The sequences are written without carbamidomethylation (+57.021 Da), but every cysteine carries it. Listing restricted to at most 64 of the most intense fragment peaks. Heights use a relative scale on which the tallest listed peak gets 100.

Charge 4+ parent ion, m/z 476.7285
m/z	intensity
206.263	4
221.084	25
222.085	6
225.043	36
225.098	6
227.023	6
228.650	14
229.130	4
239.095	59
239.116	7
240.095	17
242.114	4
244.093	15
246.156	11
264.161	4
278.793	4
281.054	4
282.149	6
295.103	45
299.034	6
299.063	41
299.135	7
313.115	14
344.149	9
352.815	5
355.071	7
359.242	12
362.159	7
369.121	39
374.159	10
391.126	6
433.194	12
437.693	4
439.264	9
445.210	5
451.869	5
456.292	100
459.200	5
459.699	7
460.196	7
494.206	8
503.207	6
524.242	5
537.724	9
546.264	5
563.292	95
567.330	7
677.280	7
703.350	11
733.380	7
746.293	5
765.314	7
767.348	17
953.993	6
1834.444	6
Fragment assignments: 246.16: y2 +AR, 359.24: y3 +L, 456.29: y4 +P, 228.65: y4(2+), 225.10: b2 +SH, 362.16: b3 +H, 433.19: b4 +A, 677.28: b6 +PM(ox), 459.70: b9(2+) +SPG, 229.13: y2-17, 439.26: y4-17, 567.33: y5-17, 344.15: b3-18, 494.21: b10-18(2+), 537.72: b11-18(2+), 242.11: int(SPG), 460.20: b9(2+) iso1
Leading candidate: SHHAPM(ox)SPGSSGGGGQPLAR
Conf.: 0.90
Other contenders: none in contention
Modifications: oxidation on M6
Formula: C77H122N28O27S
Precursor error: +4.9 ppm
Share of listed intensity explained: 29%
Neutral mass: 1902.885 Da

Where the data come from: The biological material was derived from Homo sapiens. Conditions of this sample: strain: HEK293T; material: cells; genotype: HER2 overexpression. Enzyme: trypsin. Instrument = Q Exactive; fragmentation = HCD.